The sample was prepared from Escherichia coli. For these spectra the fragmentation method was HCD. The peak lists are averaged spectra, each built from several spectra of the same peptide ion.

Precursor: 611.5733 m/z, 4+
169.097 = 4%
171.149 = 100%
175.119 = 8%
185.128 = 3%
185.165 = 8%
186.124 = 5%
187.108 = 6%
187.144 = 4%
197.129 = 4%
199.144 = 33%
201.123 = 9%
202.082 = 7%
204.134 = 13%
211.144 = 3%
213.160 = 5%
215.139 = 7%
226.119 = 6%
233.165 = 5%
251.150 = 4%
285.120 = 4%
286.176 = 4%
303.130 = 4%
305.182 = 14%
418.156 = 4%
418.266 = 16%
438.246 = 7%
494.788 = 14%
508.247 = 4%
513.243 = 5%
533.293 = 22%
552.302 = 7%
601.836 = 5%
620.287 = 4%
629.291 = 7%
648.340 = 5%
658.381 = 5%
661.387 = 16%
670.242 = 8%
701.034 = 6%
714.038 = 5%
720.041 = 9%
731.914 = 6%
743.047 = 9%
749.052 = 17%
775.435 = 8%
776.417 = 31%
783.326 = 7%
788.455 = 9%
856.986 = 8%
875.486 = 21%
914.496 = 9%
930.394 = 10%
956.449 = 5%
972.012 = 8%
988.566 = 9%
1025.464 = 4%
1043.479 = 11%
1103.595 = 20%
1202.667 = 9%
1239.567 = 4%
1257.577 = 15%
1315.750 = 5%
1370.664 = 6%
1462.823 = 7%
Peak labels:
mz,ion
204.13,y2
305.18,y3
418.27,y4
533.29,y5
661.39,y6
776.42,y7
875.49,y8
438.25,y8²⁺
988.57,y9
494.79,y9²⁺
1103.60,y10
552.30,y10²⁺
1202.67,y11
601.84,y11²⁺
1315.75,y12
658.38,y12²⁺
1462.82,y13
731.91,y13²⁺
788.46,y14²⁺
856.99,y15²⁺
914.50,y16²⁺
972.01,y17²⁺
648.34,y17³⁺
701.03,y19³⁺
720.04,y20³⁺
749.05,y21³⁺
199.14,b2
286.18,b3
186.12,y2-H2O
187.11,y2-NH3
201.12,y4-NH3²⁺
171.15,a2
185.17,int LV-CO
187.14,int LT-CO
197.13,int LT-H2O
202.08,int SGG
213.16,int LV
215.14,int LT
251.15,int HL
303.13,int SGGT
513.24,int N(deam)HLF
Putative peptide: VVSGGTDN(deam)HLFLVDLVDKN(deam)LTGK (confident, 99%)
Modifications: deamidation on N8 and deamidation on N19 | Monoisotopic mass: 2442.2642 Da | From protein: Serine hydroxymethyltransferase (glyA, P0A825) | Residues: 309-331 | Organism: Escherichia coli